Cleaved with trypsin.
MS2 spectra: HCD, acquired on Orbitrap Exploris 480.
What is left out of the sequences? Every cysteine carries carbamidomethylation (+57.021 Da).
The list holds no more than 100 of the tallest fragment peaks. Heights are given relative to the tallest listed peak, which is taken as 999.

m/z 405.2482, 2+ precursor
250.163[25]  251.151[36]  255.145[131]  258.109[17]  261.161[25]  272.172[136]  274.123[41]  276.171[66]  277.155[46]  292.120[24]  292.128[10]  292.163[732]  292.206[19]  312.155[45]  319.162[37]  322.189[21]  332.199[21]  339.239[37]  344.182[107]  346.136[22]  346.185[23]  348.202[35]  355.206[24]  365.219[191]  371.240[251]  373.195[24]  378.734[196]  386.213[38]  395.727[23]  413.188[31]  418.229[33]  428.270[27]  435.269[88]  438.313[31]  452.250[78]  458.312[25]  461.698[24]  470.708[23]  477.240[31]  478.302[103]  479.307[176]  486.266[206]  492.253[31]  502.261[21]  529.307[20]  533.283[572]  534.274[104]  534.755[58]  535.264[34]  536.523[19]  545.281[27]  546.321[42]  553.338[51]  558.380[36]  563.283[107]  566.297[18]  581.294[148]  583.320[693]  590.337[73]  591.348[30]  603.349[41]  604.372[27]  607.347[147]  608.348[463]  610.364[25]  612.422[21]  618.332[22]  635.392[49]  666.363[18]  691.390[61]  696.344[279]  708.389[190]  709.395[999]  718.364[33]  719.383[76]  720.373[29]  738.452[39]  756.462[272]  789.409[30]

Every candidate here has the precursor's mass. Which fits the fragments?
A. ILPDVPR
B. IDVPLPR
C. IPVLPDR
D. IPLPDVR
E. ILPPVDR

A, i.e. ILPDVPR. Matching the b and y ions to the spectrum gives 5 for A, 1 for B, 0 for C, 1 for D and 3 for E.

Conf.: fairly high, 95%
Ions assigned: [(255.145, "y2-NH3"), (272.172, "y2"), (292.163, "y5^2+"), (312.155, "internal PDV"), (371.240, "y3"), (486.266, "y4"), (566.297, "y5-NH3"), (583.320, "y5")]
Another precursor seems to contribute: VTELFAK, 2+, precursor 404.23. Ions: y3 365.219, y4 478.302, y5 607.347, y6 708.389